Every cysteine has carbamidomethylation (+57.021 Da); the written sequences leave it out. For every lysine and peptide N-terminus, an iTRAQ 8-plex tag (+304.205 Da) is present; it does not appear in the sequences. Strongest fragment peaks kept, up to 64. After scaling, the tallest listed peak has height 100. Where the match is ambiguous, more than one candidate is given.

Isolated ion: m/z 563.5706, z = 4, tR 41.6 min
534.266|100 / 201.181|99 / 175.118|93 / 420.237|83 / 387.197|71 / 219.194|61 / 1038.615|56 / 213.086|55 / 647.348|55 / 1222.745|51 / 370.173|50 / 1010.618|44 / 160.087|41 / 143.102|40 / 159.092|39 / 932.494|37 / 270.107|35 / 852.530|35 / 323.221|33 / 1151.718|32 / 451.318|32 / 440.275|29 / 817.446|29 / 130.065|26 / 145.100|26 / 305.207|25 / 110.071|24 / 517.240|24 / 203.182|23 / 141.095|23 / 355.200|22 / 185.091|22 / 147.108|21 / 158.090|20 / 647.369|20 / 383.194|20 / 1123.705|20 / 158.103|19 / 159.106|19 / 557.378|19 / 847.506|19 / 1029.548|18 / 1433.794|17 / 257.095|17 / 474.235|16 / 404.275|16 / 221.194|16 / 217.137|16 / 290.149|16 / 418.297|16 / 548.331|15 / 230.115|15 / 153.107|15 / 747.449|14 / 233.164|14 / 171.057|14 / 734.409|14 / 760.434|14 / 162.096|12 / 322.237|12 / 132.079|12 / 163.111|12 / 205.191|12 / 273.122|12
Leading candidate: DKWLAPDGLIFPDR
Posterior probability: 99%
Could also be: nothing close
Theoretical neutral mass: 2250.2622 Da
Explained intensity: 53%
Backbone bonds with an ion: 13 of 13
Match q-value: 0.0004
Species: Mus musculus
Measured neutral mass: 2250.253 Da
Stretches of unproven order: none
Labelled peaks: y1+ (175.118), y2+ (290.149), y3+ (387.197), y4+ (534.266), y5+ (647.348), y6+ (760.434), y7+ (817.446), y8+ (932.494), y9+ (1029.548), b1+ (420.237), b2+ (852.530), b3+ (1038.615), b4+ (1151.718), b5+ (1222.745), y1-NH3+ (158.090), y2-NH3+ (273.122), y3-NH3+ (370.173), y4-NH3+ (517.240), a3+ (1010.618), a4+ (1123.705), internal PD-CO (185.091), internal PD (213.086), internal PDG (270.107), internal PDGL (383.194), imm W (159.092)

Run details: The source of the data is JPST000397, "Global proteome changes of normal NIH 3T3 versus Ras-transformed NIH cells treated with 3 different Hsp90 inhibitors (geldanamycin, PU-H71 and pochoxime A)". The sample was obtained from Mus musculus. Sample details: material: cultured fibroblast cells; time: 24 h treatment; medium: DMEM with 10% fetal bovine serum; mixed in run: normal NIH-3T3 and Ras-transformed NIH-3T3 cells treated with vehicle (DMSO), geldanamycin, PU-H71 or pochoxime A. Peptides were produced with trypsin as the protease. Measured on TripleTOF 5600.